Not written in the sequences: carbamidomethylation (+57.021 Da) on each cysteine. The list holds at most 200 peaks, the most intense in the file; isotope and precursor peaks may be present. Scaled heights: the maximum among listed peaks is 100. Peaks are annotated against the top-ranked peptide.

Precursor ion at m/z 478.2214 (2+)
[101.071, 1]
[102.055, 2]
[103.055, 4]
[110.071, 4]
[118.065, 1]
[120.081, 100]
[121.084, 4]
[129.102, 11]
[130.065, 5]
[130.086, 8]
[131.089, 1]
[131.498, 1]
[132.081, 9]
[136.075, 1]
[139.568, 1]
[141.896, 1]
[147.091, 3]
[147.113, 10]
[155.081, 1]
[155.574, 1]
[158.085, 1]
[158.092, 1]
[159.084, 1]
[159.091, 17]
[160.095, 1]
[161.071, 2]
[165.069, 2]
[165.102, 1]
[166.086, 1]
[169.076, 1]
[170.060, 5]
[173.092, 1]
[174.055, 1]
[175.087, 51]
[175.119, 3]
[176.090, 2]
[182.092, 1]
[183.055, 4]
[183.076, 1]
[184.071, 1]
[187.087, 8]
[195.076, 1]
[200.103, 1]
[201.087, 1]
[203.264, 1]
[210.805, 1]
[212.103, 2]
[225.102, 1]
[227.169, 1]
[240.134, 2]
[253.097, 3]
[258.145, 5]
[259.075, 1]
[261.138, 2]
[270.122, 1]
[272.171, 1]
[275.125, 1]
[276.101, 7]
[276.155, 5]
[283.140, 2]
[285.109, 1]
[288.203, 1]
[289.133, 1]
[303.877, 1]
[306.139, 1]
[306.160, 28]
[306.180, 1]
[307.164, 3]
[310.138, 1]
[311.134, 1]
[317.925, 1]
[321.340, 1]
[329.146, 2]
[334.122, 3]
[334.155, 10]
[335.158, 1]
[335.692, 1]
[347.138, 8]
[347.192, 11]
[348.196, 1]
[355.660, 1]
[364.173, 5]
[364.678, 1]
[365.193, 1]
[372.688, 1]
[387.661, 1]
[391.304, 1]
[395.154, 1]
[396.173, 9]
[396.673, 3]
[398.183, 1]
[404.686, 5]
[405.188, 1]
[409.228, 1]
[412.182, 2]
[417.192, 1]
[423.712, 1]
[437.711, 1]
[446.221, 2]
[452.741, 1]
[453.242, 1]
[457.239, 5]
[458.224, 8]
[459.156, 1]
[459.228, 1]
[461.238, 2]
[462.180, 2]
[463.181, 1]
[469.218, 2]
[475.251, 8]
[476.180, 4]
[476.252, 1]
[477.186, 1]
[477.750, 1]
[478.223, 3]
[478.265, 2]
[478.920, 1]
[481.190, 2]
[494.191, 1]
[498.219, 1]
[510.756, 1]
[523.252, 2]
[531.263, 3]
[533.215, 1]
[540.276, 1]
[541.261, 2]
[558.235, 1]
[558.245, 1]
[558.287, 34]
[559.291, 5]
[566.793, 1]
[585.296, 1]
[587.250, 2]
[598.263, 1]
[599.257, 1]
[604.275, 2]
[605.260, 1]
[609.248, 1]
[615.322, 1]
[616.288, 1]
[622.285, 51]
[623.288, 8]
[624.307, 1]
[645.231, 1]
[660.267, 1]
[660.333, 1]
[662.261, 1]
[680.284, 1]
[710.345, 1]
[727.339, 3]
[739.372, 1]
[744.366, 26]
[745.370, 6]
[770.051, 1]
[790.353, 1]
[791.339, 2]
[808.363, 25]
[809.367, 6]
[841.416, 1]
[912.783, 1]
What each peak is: 101.071 imm(Q), 102.055 imm(E), 120.081 imm(F), 121.084 imm(F) iso1, 129.102 y1-H2O, 130.086 y1-NH3, 131.089 y1-NH3 iso1, 147.113 y1, 159.091 imm(W), 160.095 imm(W) iso1, 173.092 internal AE-CO, 183.076 internal AE-H2O, 200.103 internal QA, 201.087 internal AE, 258.145 y2-H2O, 276.101 internal M[+15.9949]Q, 276.155 y2, 306.160 a2, 307.164 a2 iso1, 311.134 internal QAE-H2O, 329.146 internal QAE, 334.122 internal WM[+15.9949], 334.155 b2, 335.158 b2 iso1, 347.138 internal M[+15.9949]QA, 347.192 y3, 348.196 y3 iso1, 372.688 y6-CH4SO++, 396.173 y6-NH3++, 396.673 y6-NH3++ iso1, 404.686 y6++, 405.188 y6++ iso1, 417.192 b3-CH4SO, 446.221 precursor-CH4SO++, 457.239 y4-H2O, 458.224 y4-NH3, 459.228 y4-NH3 iso1, 462.180 internal WM[+15.9949]Q, 463.181 internal WM[+15.9949]Q iso1, 469.218 precursor-H2O++, 475.251 y4, 476.180 internal M[+15.9949]QAE, 476.252 y4 iso1, 477.186 internal M[+15.9949]QAE iso1, 478.223 precursor++, 481.190 b3, 533.215 internal WM[+15.9949]QA, 558.287 y5-CH4SO, 559.291 y5-CH4SO iso1, 604.275 y5-H2O, 605.260 y5-NH3, 609.248 b4, 616.288 b5-CH4SO, 622.285 y5, 623.288 y5 iso1, 680.284 b5, 744.366 y6-CH4SO, 745.370 y6-CH4SO iso1, 790.353 y6-H2O, 791.339 y6-NH3, 808.363 y6, 809.367 y6 iso1
First choice: FWM[+15.9949]QAEK
How sure: 99%
Calculated mass: 954.4269 Da
Precursor mass error: +1.4 ppm
Explained intensity: 73%
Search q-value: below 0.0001
From protein: Myomesin-1 (MYOM1, P52179)
Location: 1262-1268
Species: Homo sapiens
Neutral mass: 954.428 Da
Order not fixed by the main ion series: none

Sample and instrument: The sample was prepared from Homo sapiens. Experimental condition: material: right atrium biopsy; clinical group: mitral valve regurgitation; fraction: 5. The enzyme used for digestion was trypsin. MS instrument: Q Exactive | fragmentation: HCD.